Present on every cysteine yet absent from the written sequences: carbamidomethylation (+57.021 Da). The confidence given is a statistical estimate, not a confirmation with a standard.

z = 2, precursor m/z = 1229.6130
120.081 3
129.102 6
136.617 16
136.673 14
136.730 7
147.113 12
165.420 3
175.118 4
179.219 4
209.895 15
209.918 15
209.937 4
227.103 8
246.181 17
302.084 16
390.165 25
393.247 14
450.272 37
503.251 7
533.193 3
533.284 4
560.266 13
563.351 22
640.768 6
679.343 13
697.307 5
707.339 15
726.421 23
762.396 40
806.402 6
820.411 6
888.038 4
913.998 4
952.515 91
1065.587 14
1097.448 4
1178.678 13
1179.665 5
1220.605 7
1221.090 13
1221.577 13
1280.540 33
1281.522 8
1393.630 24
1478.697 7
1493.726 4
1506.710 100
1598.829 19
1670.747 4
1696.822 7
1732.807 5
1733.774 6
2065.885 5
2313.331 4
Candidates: {"RVFIMDNCEDIIPEYLGFVK": "confident, 99%"}
PTMs: only the fixed ones | Explained intensity: 71% | Backbone bonds with an ion: 10 of 19 | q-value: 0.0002
Identified fragments: 147.11 (y1 +K) | 246.18 (y2 +V) | 393.25 (y3 +F) | 450.27 (y4 +G) | 563.35 (y5 +L) | 726.42 (y6 +Y) | 952.52 (y8 +PE) | 1065.59 (y9 +I) | 1178.68 (y10 +I) | 1696.82 (y14) | 762.40 (b6) | 1280.54 (b10) | 640.77 (b10^2+) | 1393.63 (b11 +I) | 697.31 (b11^2+) | 1506.71 (b12 +I) | 1732.81 (b14 +PE) | 129.10 (y1-18) | 1220.61 (p-18^2+) | 1221.09 (p-17^2+) | 227.10 (int. PE) | 390.17 (int. PEY) | 503.25 (int. IPEY) | 707.34 (int. PEYLGF) | 120.08 (immonium F)

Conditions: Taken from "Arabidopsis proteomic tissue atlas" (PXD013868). Organism(s): Arabidopsis thaliana. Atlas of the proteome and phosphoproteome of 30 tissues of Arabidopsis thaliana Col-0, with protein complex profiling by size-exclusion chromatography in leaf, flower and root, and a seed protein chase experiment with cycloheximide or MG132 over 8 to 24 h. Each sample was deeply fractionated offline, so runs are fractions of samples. Sample details: strain: Columbia-0; genotype: wild type. Proteins were cut into peptides with trypsin. Instrument: Q Exactive HF, HCD.